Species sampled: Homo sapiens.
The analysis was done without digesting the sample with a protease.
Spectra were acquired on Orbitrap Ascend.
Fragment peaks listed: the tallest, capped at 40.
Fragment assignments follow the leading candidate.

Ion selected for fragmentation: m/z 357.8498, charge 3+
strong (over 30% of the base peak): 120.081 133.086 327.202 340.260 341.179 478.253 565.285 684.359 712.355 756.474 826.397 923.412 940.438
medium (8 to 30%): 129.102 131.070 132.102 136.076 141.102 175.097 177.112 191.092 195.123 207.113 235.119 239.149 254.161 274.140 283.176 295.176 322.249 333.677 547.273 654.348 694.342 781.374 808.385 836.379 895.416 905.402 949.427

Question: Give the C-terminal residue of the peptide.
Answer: It is leucine or isoleucine (L/I).

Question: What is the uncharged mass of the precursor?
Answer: Neutral mass: 1070.528 Da; formula: (m/z − 1.00728) × 3.

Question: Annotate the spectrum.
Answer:
- y1 +L, 132.102
- b4, 478.253
- b5 +S, 565.285
- b6 +F, 712.355
- b7 +N, 826.397
- b8 +N, 940.438
- b5-H2O, 547.273
- b5-H2O^2+, 274.140
- b6-H2O, 694.342
- b7-H2O, 808.385
- b8-NH3, 923.412
- a6, 684.359
- internal PR, 254.161
- imm F, 120.081

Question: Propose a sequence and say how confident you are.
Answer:
1. SPRHSFNNL (secure, 99%)

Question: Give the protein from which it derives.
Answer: Transcription factor RelB (RELB, Q01201), residues 217 to 225.

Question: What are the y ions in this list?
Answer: y1.

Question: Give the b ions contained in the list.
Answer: b4, b5, b6, b7 and b8.

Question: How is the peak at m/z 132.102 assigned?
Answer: mz=132.102; ion=y1; description=the last residue (L), charge 1+